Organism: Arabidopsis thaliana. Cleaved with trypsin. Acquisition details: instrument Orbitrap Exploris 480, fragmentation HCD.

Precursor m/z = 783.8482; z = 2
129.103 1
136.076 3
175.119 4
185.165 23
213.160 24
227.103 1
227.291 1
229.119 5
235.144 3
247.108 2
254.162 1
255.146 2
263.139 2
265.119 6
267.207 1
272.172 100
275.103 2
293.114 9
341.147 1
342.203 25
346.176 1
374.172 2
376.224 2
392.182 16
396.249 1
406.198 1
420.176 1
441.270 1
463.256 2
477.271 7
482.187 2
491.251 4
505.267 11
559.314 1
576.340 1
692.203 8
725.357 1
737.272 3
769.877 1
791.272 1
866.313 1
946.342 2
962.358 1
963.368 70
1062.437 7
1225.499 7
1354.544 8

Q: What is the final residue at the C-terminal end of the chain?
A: That is arginine (R).

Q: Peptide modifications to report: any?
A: Yes. To be listed: methylthio (MMTS) blocking on C10.

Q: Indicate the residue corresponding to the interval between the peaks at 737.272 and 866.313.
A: Here the gap is 129.041, a match for glutamate (E) with its residue mass of 129.043.

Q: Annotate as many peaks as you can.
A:
mz,ion
136.076,immonium Y
175.119,y1
185.165,a2
213.160,b2
227.103,internal-PE
229.119,internal-VE
235.144,internal-YV-28
254.162,y2-18
255.146,y2-17
263.139,internal-YV
265.119,internal-EY-28
272.172,y2
275.103,internal-EY-18
293.114,internal-EY
341.147,internal-PEN
342.203,b3
374.172,internal-VEY-18
392.182,internal-VEY
477.271,a4
482.187,y8^2
491.251,internal-VEYV
505.267,b4
692.203,internal-PENSC[+45.9877]D
737.272,y6
866.313,y7
946.342,y8-17
963.368,y8
1062.437,y9
1225.499,y10
1354.544,y11

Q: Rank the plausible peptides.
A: IVEYVPENSC[+45.9877]DPR (confidence 0.99)